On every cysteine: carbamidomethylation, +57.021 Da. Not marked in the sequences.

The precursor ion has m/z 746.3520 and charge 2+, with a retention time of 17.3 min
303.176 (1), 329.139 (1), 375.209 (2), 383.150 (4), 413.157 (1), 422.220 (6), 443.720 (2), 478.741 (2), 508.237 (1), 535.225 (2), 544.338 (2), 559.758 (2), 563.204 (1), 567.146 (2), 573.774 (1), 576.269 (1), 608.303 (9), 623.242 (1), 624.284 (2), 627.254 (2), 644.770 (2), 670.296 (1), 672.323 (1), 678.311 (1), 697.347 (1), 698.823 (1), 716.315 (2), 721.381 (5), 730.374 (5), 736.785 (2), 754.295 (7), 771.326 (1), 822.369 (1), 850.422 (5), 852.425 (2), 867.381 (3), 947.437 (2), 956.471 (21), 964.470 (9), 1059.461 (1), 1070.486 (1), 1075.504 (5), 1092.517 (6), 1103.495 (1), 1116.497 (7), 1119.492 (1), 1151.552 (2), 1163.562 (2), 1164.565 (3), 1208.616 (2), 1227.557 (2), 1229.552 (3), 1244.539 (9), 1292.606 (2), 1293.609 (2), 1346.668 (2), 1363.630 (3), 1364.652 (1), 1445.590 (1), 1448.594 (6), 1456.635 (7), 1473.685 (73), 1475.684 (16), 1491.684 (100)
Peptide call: QAEAQNELWTSSK (secure, 99%)
Mods: none; Matched intensity: 21%; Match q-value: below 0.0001; Protein match: N-acetyltransferase domain-containing protein (PDIGIT_LOCUS14178, A0A9W4URY7); Position in protein: 129-141; Organism: Periconia digitata; Precursor neutral mass: 1490.689 Da
Matched peaks: 422.220 = y4; 608.303 = y5; 721.381 = y6; 850.422 = y7; 964.470 = y8; 1092.517 = y9; 1163.562 = y10; 1292.606 = y11; 1363.630 = y12; 329.139 = b3; 771.326 = b7; 1070.486 = b9; 947.437 = y8-NH3; 1075.504 = y9-NH3; 573.774 = y10-NH3(2+); 383.150 = b4-NH3; 624.284 = b6-H2O; 754.295 = b7-NH3; 867.381 = b8-NH3; 1164.565 = y10+i; 1293.609 = y11+i
Apparently also in the isolation window: FVQCPEGELQQR, 2+, precursor 745.85. Ions: 303.176 = y2; 535.225 = b4; 730.374 = y6; 956.471 = y8; 1116.497 = y9

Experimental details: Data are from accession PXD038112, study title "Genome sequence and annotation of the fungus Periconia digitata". The sample was prepared from Periconia digitata. Mycelium ground in liquid nitrogen, sequential Tris/NaCl/urea/guanidine extraction, reduction, alkylation, trypsin digestion, C18 cleanup; nanoUHPLC timsTOF Pro PASEF DDA, Aurora C18 column, 57 min gradient. Conditions of this sample: strain: Y3 (CNCM I-4278); material: mycelium. Protein cleavage by trypsin. Instrument: timsTOF Pro.